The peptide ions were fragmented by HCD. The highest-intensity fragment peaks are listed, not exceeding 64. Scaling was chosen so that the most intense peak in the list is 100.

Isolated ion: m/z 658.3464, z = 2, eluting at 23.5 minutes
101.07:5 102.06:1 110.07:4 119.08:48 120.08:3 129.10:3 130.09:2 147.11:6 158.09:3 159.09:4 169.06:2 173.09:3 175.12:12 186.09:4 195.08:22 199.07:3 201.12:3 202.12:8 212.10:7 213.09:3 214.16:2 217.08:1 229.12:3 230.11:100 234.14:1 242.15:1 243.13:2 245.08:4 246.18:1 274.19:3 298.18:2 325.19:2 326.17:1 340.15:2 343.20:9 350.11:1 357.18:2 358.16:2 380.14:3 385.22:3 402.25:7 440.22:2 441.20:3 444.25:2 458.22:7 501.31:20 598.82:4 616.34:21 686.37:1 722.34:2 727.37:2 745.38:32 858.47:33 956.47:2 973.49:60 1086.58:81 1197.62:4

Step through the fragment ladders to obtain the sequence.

Charge 2+ and m/z 658.3464 put the neutral mass of the precursor at 1314.678 Da.

Reading the y ions from the C-terminus, with water plus a proton (19.018) as the start:
y1 175.12: +156.10 = R
y2 274.19: +99.07 = V
y3 402.25: +128.06 = Q
y4 501.31: +99.06 = V
y5 616.34: +115.03 = D
y6 745.38: +129.04 = E
y7 858.47: +113.09 = L/I
y8 973.49: +115.02 = D
y9 1086.58: +113.09 = L/I
Last y ion to whole peptide (MH+): 229.11 = tentatively Q + T, order unknown

With a proton (1.007) as the starting point, the b ladder from the N-terminus reads:
b2 230.11: +229.10 = tentatively Q + T, order unknown
b3 343.20: +113.09 = L/I
b4 458.22: +115.02 = D

Putting the steps together: [229.10 Da]LDLEDVQVR. This is not a full sequence. Read L as L or I.

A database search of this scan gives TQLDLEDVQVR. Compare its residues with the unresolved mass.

229.10 Da is TQ, whose residues add up to 229.106.
The whole peptide comes to 1314.678 Da, against 1314.678 measured.

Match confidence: firm
Fragment assignments: y1 (175.12) | y2 (274.19) | y3 (402.25) | y4 (501.31) | y5 (616.34) | y6 (745.38) | y7 (858.47) | y8 (973.49) | y9 (1086.58) | b2 (230.11) | b3 (343.20) | b4 (458.22) | y1-NH3 (158.09) | y3-NH3 (385.22) | y6-H2O (727.37) | y8-NH3 (956.47) | y10-NH3 (1197.62) | y10-H2O 2+ (598.82) | b2-H2O (212.10) | b2-NH3 (213.09) | b3-H2O (325.19) | b3-NH3 (326.17) | b4-H2O (440.22) | b4-NH3 (441.20) | a2 (202.12) | internal LD-CO (201.12) | internal QL-CO (214.16) | internal ED-CO (217.08) | internal LD (229.12) | internal QL (242.15) | internal LE (243.13) | internal ED (245.08) | internal DLE-H2O (340.15) | internal QLD (357.18) | internal DLE (358.16) | immonium Q (101.07) | immonium E (102.06)